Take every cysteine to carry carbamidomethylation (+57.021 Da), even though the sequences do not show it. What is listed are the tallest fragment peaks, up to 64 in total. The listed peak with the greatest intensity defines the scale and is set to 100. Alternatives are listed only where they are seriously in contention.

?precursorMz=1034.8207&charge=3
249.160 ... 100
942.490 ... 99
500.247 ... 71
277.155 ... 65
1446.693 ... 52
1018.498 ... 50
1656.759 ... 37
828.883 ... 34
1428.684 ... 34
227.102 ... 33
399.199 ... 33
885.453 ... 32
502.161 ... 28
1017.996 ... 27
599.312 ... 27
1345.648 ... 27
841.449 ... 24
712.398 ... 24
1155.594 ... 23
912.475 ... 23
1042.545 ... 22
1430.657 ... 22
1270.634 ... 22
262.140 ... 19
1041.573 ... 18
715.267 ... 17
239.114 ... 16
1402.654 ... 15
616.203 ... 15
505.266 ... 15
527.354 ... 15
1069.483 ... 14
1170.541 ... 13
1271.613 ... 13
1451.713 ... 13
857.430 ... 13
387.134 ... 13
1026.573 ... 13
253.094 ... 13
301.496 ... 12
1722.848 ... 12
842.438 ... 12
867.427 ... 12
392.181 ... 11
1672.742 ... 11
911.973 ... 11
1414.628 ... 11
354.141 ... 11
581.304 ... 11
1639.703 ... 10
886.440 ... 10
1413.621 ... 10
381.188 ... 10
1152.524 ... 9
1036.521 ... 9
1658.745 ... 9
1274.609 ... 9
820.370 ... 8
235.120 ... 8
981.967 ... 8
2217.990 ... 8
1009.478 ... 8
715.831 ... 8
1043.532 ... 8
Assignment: LYLDVGSHPEYATPECDNVTELVTHDK (0.99)
Mods: only the fixed ones
Mass error: +3.7 ppm
Matched intensity: 71%
Cleavages seen: 17 of 26
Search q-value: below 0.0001
Taxon: Streptomyces peucetius
Observed mass: 3101.440 Da
Annotated peaks:
- y2, 262.140
- y3, 399.199
- y4, 500.247
- y5, 599.312
- y6, 712.398
- y7, 841.449
- y8, 942.490
- y9, 1041.573
- y10, 1155.594
- y11, 1270.634
- y12, 1430.657
- y12^2, 715.831
- y14, 1656.759
- y14^2, 828.883
- y19, 2217.990
- b2, 277.155
- b4, 505.266
- b8, 885.453
- b11, 1274.609
- b12, 1345.648
- b13, 1446.693
- y3-18, 381.188
- y5-18, 581.304
- y14-17^2, 820.370
- b8-18, 867.427
- b13-18, 1428.684
- a2, 249.160
- int. PE, 227.102
- int. HP, 235.120
- int. TH, 239.114
- int. HD, 253.094
- int. THD, 354.141
- int. PEC, 387.134
- int. YLD, 392.181
- int. PECD, 502.161
- int. PECDN, 616.203

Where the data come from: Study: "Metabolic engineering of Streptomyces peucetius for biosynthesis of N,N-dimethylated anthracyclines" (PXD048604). The origin of the sample is Streptomyces peucetius subsp. caesius. Digested with trypsin. Run on Q Exactive HF, fragmented with HCD.